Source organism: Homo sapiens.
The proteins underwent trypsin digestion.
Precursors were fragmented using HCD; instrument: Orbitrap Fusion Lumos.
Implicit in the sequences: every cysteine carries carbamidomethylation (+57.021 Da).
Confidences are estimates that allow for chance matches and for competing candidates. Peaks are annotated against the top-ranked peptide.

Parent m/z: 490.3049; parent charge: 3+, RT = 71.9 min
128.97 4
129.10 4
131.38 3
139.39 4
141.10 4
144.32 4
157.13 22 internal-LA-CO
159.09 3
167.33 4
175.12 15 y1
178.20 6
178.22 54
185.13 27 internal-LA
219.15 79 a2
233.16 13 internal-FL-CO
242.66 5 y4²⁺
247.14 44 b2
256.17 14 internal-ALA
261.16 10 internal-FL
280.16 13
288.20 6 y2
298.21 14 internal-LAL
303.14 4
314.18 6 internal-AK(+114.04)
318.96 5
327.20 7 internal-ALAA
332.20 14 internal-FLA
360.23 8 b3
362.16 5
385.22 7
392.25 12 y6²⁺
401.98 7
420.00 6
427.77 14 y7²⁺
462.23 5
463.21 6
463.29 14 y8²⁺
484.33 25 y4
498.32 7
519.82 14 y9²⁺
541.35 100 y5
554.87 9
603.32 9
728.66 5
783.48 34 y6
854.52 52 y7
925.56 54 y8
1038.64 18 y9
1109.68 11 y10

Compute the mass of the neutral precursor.
1467.893 Da, calculated as (m/z − 1.00728) × 3.

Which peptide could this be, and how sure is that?
VFLALAAK(+114.04)GPVLR
Estimated probability: 0.99

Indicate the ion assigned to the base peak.
The identity of the m/z 541.35 peak is y5: the last 5 residues (GPVLR), charge 1+.

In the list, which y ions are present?
y1, y2, y4, y5, y6, y7, y8, y9 and y10.

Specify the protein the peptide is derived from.
DNA-dependent protein kinase catalytic subunit (PRKDC, P78527), residues 464 to 476.